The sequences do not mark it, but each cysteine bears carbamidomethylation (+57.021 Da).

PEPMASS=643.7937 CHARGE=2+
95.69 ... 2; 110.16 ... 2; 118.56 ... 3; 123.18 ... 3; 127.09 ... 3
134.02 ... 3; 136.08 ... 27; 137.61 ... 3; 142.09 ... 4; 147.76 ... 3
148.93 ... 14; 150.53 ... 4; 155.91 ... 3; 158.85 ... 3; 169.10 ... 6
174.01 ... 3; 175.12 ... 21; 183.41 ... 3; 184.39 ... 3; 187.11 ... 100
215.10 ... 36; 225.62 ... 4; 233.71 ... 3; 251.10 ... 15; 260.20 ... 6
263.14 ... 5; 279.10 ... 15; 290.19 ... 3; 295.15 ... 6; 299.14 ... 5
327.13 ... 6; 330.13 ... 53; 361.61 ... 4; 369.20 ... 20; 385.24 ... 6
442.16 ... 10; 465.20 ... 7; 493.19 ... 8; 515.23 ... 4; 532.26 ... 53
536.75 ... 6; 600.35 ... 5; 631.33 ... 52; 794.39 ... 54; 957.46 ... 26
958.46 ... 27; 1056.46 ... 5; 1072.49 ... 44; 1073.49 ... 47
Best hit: DVDYYVYGHR (prob. 99%)
Modifications: none
Calculated mass: 1285.5728 Da
Intensity explained: 87%
Bond coverage: 7 of 9
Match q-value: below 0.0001
Measured neutral mass: 1285.573 Da
Order not shown by the fragments: D1-V2, G8-H9
What each peak is:
a2: 187.11
y6: 794.39
b3: 330.13
y4: 532.26
y5: 631.33
y8 13C: 1073.49
y8: 1072.49
b2: 215.10
y7 13C: 958.46
Imm-Y: 136.08
y7: 957.46
y1: 175.12
y3: 369.20
int. DY-CO: 251.10
int. DY: 279.10
int. DYY: 442.16
b4: 493.19
a4: 465.20
int. YY: 327.13
y8++: 536.75
y2-NH3: 295.15
int. YV: 263.14
int. YY-CO: 299.14
y4-NH3: 515.23

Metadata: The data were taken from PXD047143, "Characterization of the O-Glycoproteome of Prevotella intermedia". The specimen is from Prevotella intermedia ATCC 25611 = DSM 20706. The sample: strain: ATCC 25611. Proteolytic enzyme: trypsin. Recorded on Orbitrap Fusion Lumos.